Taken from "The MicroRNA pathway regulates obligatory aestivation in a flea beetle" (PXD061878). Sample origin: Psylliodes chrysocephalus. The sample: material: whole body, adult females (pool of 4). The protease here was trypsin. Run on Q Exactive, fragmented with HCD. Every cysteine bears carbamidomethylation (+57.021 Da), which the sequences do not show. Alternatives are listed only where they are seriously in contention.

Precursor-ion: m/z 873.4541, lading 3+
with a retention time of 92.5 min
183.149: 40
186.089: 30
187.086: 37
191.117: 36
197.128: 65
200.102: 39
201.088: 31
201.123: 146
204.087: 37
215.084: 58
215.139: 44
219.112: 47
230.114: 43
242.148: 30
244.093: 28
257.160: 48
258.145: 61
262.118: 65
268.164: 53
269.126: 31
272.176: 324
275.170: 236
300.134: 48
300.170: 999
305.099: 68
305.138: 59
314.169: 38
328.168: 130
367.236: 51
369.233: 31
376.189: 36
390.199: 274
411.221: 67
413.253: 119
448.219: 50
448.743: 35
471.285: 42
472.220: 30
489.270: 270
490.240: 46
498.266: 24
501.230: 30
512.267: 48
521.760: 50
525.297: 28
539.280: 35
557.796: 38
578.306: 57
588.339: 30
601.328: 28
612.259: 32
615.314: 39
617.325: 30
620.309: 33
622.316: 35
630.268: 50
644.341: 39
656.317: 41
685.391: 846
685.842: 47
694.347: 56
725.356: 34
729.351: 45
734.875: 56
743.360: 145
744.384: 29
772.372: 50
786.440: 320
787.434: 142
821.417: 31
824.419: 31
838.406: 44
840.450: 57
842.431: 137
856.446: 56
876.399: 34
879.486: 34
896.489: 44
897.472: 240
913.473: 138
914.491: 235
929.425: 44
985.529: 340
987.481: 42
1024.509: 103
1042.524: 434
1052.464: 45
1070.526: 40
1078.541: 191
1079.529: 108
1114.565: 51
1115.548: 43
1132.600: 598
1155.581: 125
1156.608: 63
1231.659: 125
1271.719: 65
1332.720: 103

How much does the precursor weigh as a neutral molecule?
Neutral mass = 3 × (m/z − 1.00728) = 2617.340 Da.

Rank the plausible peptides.
IWISN[+0.9840]GGLAEIMTVFAQTPVVDQK, probability 0.98

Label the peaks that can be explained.
- 275.170: y(2)
- 390.199: y(3)
- 489.270: y(4)
- 588.339: y(5)
- 685.391: y(6)
- 786.440: y(7)
- 914.491: y(8)
- 985.529: y(9)
- 1132.600: y(10)
- 1231.659: y(11)
- 1332.720: y(12)
- 300.170: b(2)
- 413.253: b(3)
- 615.314: b(5)
- 729.351: b(7)
- 842.431: b(8)
- 913.473: b(9)
- 1042.524: b(10)
- 1155.581: b(11)
- 257.160: y(2)-H2O
- 258.145: y(2)-NH3
- 187.086: y(3)-NH3++
- 896.489: y(8)-H2O
- 897.472: y(8)-NH3
- 448.743: y(8)-H2O++
- 557.796: y(10)-H2O++
- 824.419: b(8)-H2O
- 1024.509: b(10)-H2O
- 272.176: a(2)
- 191.117: int FA-CO
- 197.128: int PV
- 200.102: int AQ
- 201.088: int AE
- 201.123: int IS
- 219.112: int FA
- 230.114: int QT
- 242.148: int GLA
- 244.093: int DQ
- 314.169: int LAE
- 411.221: int PVVD
- 448.219: int FAQT
- 539.280: int PVVDQ

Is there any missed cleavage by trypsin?
No missed sites.

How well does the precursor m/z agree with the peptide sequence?
m/z (calc) = 873.4560; error = -2.2 ppm.

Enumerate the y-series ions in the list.
y2, y3, y4, y5, y6, y7, y8, y9, y10, y11 and y12.